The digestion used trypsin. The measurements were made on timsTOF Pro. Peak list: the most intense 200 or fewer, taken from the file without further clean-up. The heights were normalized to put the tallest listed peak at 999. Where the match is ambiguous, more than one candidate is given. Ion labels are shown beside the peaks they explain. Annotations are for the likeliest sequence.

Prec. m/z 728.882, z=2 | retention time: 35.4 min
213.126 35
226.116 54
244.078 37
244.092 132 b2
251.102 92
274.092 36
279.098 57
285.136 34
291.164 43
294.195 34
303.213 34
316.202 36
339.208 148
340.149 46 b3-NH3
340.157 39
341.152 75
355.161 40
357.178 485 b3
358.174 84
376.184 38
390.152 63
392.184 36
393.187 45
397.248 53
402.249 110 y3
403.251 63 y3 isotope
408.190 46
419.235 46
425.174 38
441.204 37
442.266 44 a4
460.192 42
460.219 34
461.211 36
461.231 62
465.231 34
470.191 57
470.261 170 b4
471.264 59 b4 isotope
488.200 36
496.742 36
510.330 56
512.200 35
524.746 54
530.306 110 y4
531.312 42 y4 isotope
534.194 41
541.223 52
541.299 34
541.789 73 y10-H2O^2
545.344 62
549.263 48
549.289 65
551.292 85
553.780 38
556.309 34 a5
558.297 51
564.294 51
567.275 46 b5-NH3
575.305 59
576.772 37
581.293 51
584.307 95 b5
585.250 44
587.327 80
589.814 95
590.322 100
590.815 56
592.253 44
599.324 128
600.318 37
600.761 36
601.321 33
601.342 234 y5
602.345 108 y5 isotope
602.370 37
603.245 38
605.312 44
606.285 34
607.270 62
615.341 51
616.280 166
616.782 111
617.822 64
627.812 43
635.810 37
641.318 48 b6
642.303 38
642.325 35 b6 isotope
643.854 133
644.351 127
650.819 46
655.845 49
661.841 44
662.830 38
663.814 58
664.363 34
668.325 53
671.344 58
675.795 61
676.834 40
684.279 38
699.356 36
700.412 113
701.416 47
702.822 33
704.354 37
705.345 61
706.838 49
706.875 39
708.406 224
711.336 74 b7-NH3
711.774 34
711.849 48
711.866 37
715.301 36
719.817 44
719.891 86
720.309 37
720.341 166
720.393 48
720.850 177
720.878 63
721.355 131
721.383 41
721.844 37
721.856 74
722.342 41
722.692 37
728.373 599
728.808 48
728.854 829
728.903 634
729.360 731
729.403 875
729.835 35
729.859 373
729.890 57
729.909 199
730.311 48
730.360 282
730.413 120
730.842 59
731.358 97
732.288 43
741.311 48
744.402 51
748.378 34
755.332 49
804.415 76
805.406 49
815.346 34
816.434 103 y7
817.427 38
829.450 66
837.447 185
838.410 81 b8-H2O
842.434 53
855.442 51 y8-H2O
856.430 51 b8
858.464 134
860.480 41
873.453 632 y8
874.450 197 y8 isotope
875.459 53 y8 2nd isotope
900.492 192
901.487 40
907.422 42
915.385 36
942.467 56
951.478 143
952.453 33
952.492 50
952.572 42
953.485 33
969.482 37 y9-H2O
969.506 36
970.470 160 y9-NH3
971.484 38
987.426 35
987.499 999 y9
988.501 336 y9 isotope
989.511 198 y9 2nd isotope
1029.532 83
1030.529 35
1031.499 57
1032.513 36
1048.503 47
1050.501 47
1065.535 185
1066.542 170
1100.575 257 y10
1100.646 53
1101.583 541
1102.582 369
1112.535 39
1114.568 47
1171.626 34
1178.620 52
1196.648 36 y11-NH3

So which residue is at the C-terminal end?
It is arginine (R).

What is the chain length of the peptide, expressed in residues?
Its length is 13 residues.

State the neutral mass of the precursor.
Using (m/z − 1.00728) × 2, the mass is 1455.749 Da.

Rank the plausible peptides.
DQLLNGSQAQNIR (very high, 99%)

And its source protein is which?
Calcium-transporting ATPase (EDS130_LOCUS3842, A0A813RJK8, Adineta ricciae), residues 1251 to 1263; number of other genes with the same peptide: 2.

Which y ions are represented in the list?
y3, y4, y5, y7, y8, y9 and y10.

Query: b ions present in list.
b2, b3, b4, b5, b6 and b8.